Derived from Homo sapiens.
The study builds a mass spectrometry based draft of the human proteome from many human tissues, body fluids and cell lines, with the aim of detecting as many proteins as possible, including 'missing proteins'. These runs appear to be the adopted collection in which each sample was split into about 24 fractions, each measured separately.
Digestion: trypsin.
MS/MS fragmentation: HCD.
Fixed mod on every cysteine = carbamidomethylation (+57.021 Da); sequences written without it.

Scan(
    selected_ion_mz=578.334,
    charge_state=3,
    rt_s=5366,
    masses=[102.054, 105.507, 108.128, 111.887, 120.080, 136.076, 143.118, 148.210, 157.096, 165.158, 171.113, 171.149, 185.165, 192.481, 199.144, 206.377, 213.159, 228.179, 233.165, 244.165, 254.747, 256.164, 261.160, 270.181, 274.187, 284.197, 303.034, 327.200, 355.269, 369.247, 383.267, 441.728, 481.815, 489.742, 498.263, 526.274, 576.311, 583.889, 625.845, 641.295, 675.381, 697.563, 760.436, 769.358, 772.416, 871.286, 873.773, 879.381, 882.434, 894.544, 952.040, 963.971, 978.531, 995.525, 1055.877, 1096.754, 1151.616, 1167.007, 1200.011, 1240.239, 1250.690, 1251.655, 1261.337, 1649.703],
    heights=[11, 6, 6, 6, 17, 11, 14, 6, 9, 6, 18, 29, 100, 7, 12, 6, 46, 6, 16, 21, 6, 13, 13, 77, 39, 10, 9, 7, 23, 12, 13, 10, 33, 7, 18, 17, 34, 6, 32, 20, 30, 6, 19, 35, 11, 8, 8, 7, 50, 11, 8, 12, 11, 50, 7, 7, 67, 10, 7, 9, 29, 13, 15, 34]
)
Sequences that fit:
1. VLGIVVGVLLQDHDVR as its M+1 isotope (prob. 90%)
Formula: C78H134N22O22
Protein: CCR4-NOT transcription complex subunit 1 (CNOT1, A5YKK6)
Taxon: Homo sapiens
Observed mass: 1731.980 Da (M+1 peak)
Order taken from the database: V1-L2, G7-V8, H13-D14, V15-R16
Labelled peaks: internal LG-CO 143.118 | internal VG 157.096 | internal LG 171.113 | internal VV-CO 171.149 | a2 185.165 | internal VV 199.144 | b2 213.159 | internal VVG 256.164 | b3 270.181 | y2 274.187 | internal LGI 284.197 | a4 355.269 | internal GIVV 369.247 | b4 383.267 | y7^2 441.728 | y8^2 498.263 | y4 526.274 | y10^2 576.311 | y11^2 625.845 | y5 641.295 | y12^2 675.381 | y14^2 760.436 | y6 769.358 | y7 882.434 | y8 995.525 | y10 1151.616 | y11 1250.690